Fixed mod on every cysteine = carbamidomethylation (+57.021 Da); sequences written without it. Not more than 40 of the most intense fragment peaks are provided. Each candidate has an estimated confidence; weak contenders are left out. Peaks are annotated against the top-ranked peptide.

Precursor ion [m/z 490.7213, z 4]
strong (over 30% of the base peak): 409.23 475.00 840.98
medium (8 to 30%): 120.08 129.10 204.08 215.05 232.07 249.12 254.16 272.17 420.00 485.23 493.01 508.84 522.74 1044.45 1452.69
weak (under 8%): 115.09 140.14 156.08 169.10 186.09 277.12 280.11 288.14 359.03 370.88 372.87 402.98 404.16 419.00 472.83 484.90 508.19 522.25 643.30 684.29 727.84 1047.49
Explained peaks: y1 = 156.08 | y3 = 409.23 | y5 = 684.29 | y12 = 1452.69 | y12+++ = 484.90 | b2 = 232.07 | b4 = 508.19 | a2 = 204.08 | int(PA) = 169.10 | int(FE-CO) = 249.12 | int(PR) = 254.16 | int(FE) = 277.12 | imm. F = 120.08
Proposed sequence: ACFEPANQMVKCDPRH (probable)
Modified residues: only the fixed ones | Molecular formula: C81H126N26O25S3 | Matched intensity: 52% | Neutral mass: 1958.856 Da | Residues whose order the peaks leave open: A1-C2, F3-E4, P5-K11, C12-D13, P14-R15

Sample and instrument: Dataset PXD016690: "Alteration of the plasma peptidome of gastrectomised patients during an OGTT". The sample was taken from Homo sapiens. Conditions of this sample: material: blood plasma; extract: acetonitrile precipitation and HLB solid-phase extraction (peptides). No protease was used to prepare these peptides. Recorded on Q Exactive.